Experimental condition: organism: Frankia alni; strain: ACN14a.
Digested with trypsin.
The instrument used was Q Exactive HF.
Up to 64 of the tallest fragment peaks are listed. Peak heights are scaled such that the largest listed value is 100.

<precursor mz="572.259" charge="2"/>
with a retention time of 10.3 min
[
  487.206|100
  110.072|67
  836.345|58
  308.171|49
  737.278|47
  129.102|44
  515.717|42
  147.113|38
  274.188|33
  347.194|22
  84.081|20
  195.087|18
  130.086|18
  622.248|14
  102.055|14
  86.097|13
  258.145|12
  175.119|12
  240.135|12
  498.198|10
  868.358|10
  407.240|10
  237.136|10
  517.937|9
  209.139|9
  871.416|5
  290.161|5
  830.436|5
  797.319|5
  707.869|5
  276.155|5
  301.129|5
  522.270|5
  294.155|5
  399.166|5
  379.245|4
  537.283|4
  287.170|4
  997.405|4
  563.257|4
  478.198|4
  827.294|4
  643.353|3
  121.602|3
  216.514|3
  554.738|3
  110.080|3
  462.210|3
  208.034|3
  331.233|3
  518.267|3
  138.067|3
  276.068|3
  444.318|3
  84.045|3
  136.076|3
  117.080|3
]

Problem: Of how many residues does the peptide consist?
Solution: A total of 10 residues.

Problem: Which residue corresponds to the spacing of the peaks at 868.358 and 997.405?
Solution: With a residue mass of 129.043, glutamate (E) matches the gap of 129.047.

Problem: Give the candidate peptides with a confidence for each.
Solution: LGHVDC(+57.02)DAEK
Match confidence: very strong, 99%
Other candidates: none

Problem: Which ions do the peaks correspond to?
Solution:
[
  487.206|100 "y8^2"
  110.072|67 "immonium H"
  836.345|58 "y7"
  308.171|49 "b3"
  737.278|47 "y6"
  129.102|44 "y1-H2O"
  515.717|42 "y9^2"
  147.113|38 "y1"
  274.188|33 "none"
  347.194|22 "y3"
  84.081|20 "immonium K-NH3"
  195.087|18 "internal GH"
  130.086|18 "y1-NH3"
  622.248|14 "y5"
  102.055|14 "immonium E"
  86.097|13 "immonium L/I"
  258.145|12 "y2-H2O"
  175.119|12 "none"
  240.135|12 "none"
  498.198|10 "none"
  868.358|10 "b8"
  407.240|10 "b4"
  237.136|10 "internal HV"
  517.937|9 "none"
  209.139|9 "internal HV-CO"
  871.416|5 "none"
  290.161|5 "b3-H2O"
  830.436|5 "none"
  797.319|5 "b7"
  707.869|5 "none"
  276.155|5 "y2"
  301.129|5 "none"
  522.270|5 "b5"
  294.155|5 "internal GHV"
  399.166|5 "b7^2"
  379.245|4 "a4"
  537.283|4 "none"
  287.170|4 "none"
  997.405|4 "b9"
  563.257|4 "parent-H2O^2"
  478.198|4 "y8-H2O^2"
  827.294|4 "none"
  643.353|3 "none"
  121.602|3 "none"
  216.514|3 "none"
  554.738|3 "none"
  110.080|3 "none"
  462.210|3 "none"
  208.034|3 "none"
  331.233|3 "none"
  518.267|3 "none"
  138.067|3 "none"
  276.068|3 "none"
  444.318|3 "none"
  84.045|3 "immonium E-H2O"
  136.076|3 "none"
  117.080|3 "none"
]

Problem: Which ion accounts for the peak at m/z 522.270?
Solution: The m/z 522.270 peak is b5, meaning the first 5 residues (LGHVD), charge 1+.